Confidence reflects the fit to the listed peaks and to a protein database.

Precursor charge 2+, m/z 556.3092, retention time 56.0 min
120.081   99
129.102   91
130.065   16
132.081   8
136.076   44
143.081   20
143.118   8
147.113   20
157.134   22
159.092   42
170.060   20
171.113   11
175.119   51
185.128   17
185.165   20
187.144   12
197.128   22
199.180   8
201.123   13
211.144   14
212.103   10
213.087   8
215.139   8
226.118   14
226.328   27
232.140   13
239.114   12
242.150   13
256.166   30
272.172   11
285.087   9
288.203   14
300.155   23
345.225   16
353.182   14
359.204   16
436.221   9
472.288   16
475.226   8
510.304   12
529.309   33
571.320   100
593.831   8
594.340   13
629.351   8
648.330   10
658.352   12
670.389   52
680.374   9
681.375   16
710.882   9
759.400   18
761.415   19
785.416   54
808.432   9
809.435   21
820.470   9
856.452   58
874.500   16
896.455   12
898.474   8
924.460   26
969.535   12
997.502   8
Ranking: {"AALADVPELGR": "99%"}
Precursor mass error: +0.5 ppm; Cleavages seen: 8 of 10; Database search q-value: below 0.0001; From protein: 1,4-alpha-glucan branching enzyme (Gbe1, A0A0G2JTB2); Observed mass: 1110.604 Da
Interpreted peaks: 175.119 (y1); 232.140 (y2); 345.225 (y3); 571.320 (y5); 670.389 (y6); 785.416 (y7); 856.452 (y8); 969.535 (y9); 143.081 (b2); 256.166 (b3); 300.155 (int. LAD)

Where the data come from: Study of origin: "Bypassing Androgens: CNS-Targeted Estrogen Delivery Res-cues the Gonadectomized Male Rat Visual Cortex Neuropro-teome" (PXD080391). Species sampled: Rattus norvegicus. Sample details: strain: Brown Norway; material: visual cortex; treatment: orchiectomy. Digestion was done with trypsin. Source instrument: Orbitrap Exploris 480.